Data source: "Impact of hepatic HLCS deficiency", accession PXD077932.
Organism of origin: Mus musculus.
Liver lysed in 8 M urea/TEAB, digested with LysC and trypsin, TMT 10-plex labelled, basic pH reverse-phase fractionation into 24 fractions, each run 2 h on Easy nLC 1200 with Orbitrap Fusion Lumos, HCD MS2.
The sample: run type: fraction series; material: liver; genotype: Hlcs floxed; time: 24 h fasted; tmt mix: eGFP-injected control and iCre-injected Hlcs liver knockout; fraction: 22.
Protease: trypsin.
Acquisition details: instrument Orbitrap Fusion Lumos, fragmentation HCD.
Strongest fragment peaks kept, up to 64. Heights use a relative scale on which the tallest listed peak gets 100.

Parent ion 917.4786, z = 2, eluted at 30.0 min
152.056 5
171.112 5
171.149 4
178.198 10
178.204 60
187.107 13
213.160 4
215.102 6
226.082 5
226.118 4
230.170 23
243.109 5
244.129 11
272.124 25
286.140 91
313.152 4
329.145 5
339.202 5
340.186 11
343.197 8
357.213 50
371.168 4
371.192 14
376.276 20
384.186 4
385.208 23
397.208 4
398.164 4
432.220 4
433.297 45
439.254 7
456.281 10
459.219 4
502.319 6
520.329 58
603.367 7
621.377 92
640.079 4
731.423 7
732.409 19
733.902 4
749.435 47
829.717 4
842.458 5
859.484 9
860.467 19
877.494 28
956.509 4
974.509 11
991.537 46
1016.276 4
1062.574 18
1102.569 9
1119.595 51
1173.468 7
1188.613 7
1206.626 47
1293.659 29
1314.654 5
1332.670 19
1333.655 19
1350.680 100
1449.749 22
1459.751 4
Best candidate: IGDVVGSSGANQQTSGK(+229.16) (prob. 99%)
PTMs: a TMT 6/10/11-plex tag on K17; Molecular formula: C72[13C]4H129N22[15N]O29; Mass error: -0.3 ppm; Intensity explained: 84%; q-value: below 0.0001; Taxon: Mus musculus; Measured neutral mass: 1832.943 Da; Residues the ladder does not order: I1-G2
Peak annotations: y12+ at 1350.68, y4+ at 621.38, b3+ at 286.14, y3+ at 520.33, y9+ at 1119.60, a4+ at 357.21, y10+ at 1206.63, y5+ at 749.44, y7+ at 991.54, y2+ at 433.30, y11+ at 1293.66, y6+ at 877.49, internal-GDV at 272.12, cleaved tag at 230.17, b4+ at 385.21, y13+ at 1449.75, y1+ at 376.28, y12-NH3+ at 1333.66, y6-NH3+ at 860.47, y5-NH3+ at 732.41, y12-H2O+ at 1332.67, y8+ at 1062.57, internal-GDVV at 371.19, internal-DV-CO at 187.11, internal-VGS at 244.13, y7-NH3+ at 974.51, y6-H2O+ at 859.48, y9-NH3+ at 1102.57, internal-VVGS at 343.20, y4-H2O+ at 603.37, y5-H2O+ at 731.42, y10-H2O+ at 1188.61, internal-DV at 215.10, y3-H2O+ at 502.32, internal-NQ at 243.11, b2+ at 171.11, internal-NQQ at 371.17, internal-VGS-H2O at 226.12